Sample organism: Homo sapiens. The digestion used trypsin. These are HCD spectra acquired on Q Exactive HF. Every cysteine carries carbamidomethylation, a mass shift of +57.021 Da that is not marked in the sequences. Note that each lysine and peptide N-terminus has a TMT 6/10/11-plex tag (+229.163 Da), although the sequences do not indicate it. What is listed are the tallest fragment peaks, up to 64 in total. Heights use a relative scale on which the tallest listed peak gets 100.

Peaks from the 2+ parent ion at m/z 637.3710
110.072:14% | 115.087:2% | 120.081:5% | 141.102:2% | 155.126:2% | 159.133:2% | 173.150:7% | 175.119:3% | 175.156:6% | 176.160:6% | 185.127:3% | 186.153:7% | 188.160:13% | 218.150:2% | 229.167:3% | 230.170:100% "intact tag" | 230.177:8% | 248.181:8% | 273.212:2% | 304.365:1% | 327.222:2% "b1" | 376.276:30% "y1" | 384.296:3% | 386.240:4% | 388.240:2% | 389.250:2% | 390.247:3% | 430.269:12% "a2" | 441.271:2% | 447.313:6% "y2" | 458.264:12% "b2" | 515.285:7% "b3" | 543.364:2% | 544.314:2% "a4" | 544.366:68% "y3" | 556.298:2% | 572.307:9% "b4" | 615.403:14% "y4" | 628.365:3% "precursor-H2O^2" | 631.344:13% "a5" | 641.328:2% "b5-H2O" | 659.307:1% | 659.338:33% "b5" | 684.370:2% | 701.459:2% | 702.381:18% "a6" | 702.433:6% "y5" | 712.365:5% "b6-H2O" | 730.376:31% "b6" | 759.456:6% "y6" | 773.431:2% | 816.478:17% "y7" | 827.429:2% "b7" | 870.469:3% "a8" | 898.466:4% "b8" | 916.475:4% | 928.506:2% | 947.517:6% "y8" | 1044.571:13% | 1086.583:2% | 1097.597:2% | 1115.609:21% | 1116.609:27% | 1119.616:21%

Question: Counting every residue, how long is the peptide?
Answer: The peptide is 9 residues long.

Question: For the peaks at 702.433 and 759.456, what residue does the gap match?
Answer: It works out to 57.023, which fits glycine (G) (residue mass 57.021).

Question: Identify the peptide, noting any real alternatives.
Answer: PMGGSAPAK
Confidence: 0.99

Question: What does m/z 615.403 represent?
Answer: The peak at m/z 615.403 is the ion y4, which here means the last 4 residues (APAK), charge 1+.

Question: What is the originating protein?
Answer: Cytoskeleton-associated protein 5 (CKAP5, Q14008), residues 1094 to 1102.